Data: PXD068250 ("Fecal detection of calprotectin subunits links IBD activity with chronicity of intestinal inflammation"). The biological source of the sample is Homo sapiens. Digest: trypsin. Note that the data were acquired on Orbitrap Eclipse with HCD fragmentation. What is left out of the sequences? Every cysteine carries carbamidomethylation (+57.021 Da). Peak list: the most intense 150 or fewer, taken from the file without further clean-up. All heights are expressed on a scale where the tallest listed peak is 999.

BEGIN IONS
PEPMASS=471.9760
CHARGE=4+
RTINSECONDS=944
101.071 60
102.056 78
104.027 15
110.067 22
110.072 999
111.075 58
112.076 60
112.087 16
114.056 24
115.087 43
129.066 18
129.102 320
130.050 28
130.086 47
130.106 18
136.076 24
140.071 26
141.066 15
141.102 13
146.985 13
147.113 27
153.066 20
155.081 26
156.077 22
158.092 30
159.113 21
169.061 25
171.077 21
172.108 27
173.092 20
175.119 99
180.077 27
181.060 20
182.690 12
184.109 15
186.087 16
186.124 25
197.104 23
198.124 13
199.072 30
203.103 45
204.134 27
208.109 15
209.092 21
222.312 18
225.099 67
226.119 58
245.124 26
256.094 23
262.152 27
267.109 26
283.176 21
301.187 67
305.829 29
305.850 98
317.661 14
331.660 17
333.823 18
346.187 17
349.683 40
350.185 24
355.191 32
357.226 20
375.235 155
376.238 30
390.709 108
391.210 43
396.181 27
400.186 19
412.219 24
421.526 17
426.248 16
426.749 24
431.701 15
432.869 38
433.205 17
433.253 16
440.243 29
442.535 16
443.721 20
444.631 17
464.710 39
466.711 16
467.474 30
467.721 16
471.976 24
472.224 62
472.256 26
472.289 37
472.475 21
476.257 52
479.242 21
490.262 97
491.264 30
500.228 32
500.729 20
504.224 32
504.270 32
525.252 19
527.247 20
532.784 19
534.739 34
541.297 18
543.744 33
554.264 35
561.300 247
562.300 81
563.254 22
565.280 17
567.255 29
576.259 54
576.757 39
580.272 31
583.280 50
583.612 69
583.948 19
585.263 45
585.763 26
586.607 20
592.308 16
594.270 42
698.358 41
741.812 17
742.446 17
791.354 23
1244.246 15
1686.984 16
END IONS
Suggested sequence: HSGSRHHEASTHADISR (confidence 99%)
Modified residues: none | Chemical formula: C75H117N31O27 | Precursor error: +0.7 ppm | Intensity explained: 52% | Backbone bonds with an ion: 14 of 16 | Source protein: Filaggrin (FLG, P20930) | Species: Homo sapiens | Order taken from the database: G3-R5
Peaks accounted for: {"110.07": "H immonium", "561.30": "y(5)+", "375.24": "y(3)+", "175.12": "y(1)+", "490.26": "y(4)+", "562.30": "y(5)+ 13C", "102.06": "E immonium", "583.61": "y(16)+++ 13C", "225.10": "b(2)+", "111.08": "H immonium 13C", "583.28": "y(16)+++", "585.26": "b(11)-H2O++", "594.27": "b(11)++", "698.36": "y(6)+", "349.68": "y(6)++", "464.71": "b(8)++", "554.26": "y(15)+++", "534.74": "b(10)-H2O++", "543.74": "b(10)++", "500.23": "b(9)++", "504.22": "b(14)+++", "376.24": "y(3)+ 13C", "467.47": "prec-H2O++++", "158.09": "y(1)-NH3+", "491.26": "y(4)+ 13C", "262.15": "y(2)+", "267.11": "int. HE", "245.12": "y(2)-NH3+", "585.76": "b(11)-H2O++ 13C", "471.98": "prec++++", "350.19": "y(6)++ 13C", "197.10": "a(2)+", "479.24": "y(9)++", "443.72": "y(8)++", "500.73": "b(9)++ 13C", "357.23": "y(3)-H2O+", "525.25": "b(5)+", "400.19": "b(7)++", "583.95": "y(16)+++ 13C2", "333.82": "b(9)+++", "331.66": "b(6)++", "467.72": "prec-NH3++++", "112.09": "R-NH3 immonium"}